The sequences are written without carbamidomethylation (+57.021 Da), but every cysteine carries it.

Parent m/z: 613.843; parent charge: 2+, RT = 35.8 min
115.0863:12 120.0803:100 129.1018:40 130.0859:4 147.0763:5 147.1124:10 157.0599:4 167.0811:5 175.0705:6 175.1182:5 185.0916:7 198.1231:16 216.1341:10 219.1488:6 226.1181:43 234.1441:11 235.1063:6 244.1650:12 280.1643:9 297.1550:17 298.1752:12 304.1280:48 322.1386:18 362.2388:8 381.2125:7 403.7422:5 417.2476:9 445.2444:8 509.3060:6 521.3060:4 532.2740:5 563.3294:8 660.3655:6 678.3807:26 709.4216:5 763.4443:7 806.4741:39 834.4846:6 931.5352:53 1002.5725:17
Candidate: SSFVPSLFSKK
How sure: 0.98
Modified residues: none
Calculated mass: 1225.6707 Da
Bonds covered: 7 of 10
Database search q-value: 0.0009
Order not shown by the fragments: S6-L7, S9-K10
Fragment ions:
115.0863 12 unassigned
120.0803 100 F immonium
129.1018 40 y1-H2O
130.0859 4 y1-NH3
147.0763 5 a2
147.1124 10 y1
157.0599 4 b2-H2O
167.0811 5 int PS-H2O
175.0705 6 b2
175.1182 5 unassigned
185.0916 7 int PS
198.1231 16 int SK-H2O
216.1341 10 int SK
219.1488 6 unassigned
226.1181 43 unassigned
234.1441 11 unassigned
235.1063 6 int SF
244.1650 12 unassigned
280.1643 9 int PSL-H2O
297.1550 17 unassigned
298.1752 12 int PSL
304.1280 48 b3-H2O
322.1386 18 b3
362.2388 8 y3
381.2125 7 unassigned
403.7422 5 y7 2+
417.2476 9 unassigned
445.2444 8 int PSLF
509.3060 6 y4
521.3060 4 unassigned
532.2740 5 b10-NH3 2+
563.3294 8 unassigned
660.3655 6 int PSLFSK
678.3807 26 unassigned
709.4216 5 y6
763.4443 7 unassigned
806.4741 39 y7
834.4846 6 unassigned
931.5352 53 unassigned
1002.5725 17 unassigned

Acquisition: The sample originates from Homo sapiens. Protein digestion was performed with trypsin. The instrument was LTQ Orbitrap Velos, and the fragmentation method was HCD.